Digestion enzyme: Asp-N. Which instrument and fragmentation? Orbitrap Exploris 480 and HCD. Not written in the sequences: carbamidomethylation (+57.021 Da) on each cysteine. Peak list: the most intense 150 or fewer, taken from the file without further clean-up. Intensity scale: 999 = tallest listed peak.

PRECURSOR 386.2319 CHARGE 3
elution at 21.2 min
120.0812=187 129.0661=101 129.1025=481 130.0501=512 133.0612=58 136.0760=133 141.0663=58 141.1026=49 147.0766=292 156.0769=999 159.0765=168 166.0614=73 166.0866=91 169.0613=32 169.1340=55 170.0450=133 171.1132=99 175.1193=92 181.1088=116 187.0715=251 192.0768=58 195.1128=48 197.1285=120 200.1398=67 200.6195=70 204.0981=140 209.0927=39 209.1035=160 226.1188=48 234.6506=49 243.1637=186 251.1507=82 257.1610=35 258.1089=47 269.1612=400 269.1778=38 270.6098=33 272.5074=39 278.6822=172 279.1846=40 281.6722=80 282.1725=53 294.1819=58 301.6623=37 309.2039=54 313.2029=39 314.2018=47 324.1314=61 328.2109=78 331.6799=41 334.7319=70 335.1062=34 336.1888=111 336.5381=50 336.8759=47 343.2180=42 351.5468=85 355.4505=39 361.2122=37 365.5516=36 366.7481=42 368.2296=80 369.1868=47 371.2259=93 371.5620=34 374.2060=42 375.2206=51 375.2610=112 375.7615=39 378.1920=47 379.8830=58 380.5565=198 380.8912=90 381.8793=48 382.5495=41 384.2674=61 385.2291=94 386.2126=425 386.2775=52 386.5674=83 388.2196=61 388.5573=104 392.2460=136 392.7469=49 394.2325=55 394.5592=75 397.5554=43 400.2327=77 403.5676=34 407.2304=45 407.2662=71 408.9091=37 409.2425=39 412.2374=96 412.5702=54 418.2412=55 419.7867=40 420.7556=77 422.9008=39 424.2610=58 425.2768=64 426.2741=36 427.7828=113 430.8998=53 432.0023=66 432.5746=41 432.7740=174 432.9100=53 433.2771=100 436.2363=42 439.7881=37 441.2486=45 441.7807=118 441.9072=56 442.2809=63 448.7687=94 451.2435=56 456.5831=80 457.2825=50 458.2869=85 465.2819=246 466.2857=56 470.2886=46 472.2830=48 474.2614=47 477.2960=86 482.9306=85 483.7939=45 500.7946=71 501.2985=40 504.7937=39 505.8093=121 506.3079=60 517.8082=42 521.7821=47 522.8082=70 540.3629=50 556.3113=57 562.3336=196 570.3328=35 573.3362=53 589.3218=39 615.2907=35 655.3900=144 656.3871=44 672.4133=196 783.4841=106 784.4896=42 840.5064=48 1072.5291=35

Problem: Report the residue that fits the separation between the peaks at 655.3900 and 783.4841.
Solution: Peak-to-peak difference 128.0941; matches lysine (K), residue mass 128.0950.

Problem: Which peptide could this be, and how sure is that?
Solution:
#1 DKRIAAKVAGQ (0.98)

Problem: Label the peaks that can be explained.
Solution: y1-H2O 129.0661, y1-NH3 130.0501, y1 147.0766, y2-NH3 187.0715, b3++ 200.6195, y2 204.0981, b2-H2O 226.1188, b4++ 257.1610, y3-NH3 258.1089, y4 374.2060, p-NH3+++ 380.5565, p-NH3+++ isotope 380.8912, b7++ 392.2460, b7++ isotope 392.7469, b3 400.2327, b8-H2O++ 432.7740, b8-H2O++ isotope 433.2771, b8++ 441.7807, b8++ isotope 442.2809, y9-NH3++ 448.7687, y9++ 457.2825, b9++ 477.2960, b10++ 505.8093, b10++ isotope 506.3079, y6-NH3 556.3113, y6 573.3362, b6 655.3900, b6 isotope 656.3871, b7 783.4841, b7 isotope 784.4896

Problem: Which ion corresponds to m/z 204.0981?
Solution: m/z 204.0981 is identified as y2, representing the last 2 residues (GQ), charge 1+.

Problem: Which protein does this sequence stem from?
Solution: 40S ribosomal protein S4 (LOC113495374, A0A7E5VNH5), residues 253 to 263.

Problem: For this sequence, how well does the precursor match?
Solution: Theoretical m/z 386.2314; mass error +1.3 ppm.